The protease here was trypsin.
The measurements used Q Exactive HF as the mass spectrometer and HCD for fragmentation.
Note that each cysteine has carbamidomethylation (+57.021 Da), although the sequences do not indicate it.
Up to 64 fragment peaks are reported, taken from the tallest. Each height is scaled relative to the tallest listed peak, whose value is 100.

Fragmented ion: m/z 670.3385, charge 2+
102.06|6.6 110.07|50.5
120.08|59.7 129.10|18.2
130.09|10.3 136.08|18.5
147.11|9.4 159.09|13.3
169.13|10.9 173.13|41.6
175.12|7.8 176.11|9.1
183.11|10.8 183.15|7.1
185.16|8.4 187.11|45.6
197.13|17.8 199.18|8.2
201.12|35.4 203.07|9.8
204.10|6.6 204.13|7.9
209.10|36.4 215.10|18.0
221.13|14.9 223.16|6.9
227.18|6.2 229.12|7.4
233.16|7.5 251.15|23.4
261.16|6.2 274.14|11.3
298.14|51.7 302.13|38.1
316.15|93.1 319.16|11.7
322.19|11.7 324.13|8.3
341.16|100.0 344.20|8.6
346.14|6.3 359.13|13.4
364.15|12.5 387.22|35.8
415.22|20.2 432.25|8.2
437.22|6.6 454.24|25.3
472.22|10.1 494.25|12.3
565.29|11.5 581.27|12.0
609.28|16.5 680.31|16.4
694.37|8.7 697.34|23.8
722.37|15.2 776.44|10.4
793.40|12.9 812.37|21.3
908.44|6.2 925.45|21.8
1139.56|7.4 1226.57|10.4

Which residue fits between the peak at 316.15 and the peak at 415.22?
The spacing of 99.07 matches valine (V), whose residue mass is 99.07.

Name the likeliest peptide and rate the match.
{"ISDVLDGWLHAN": "very high, 99%"}

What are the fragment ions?
341.16 → y3
316.15 → b3
298.14 → b3-H2O
110.07 → H immonium
187.11 → internal DV-CO
173.13 → a2
302.13 → internal SDV
209.10 → internal HA
387.22 → a4
201.12 → b2
454.24 → y4
697.34 → y6
251.15 → internal LH
925.45 → y8
812.37 → y7
415.22 → b4
215.10 → internal DV
680.31 → y6-NH3
359.13 → internal DGW
159.09 → W immonium
494.25 → internal GWLH
322.19 → internal LHA
183.11 → b2-H2O
1226.57 → y11
472.22 → internal LDGW
203.07 → internal SD
324.13 → y3-NH3
229.12 → internal LD
1139.56 → y10
223.16 → internal LH-CO
204.10 → y2

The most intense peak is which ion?
m/z 341.16 is y3: the last 3 residues (HAN), charge 1+.

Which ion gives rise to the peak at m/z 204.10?
It is y2 at m/z 204.10: the last 2 residues (AN), charge 1+.

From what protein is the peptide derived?
Putative serine protease K12H4.7 (K12H4.7, P34528, Caenorhabditis elegans), residues 499 to 510.

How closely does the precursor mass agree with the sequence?
m/z calculated: 670.3357. Resulting error: +4.2 ppm.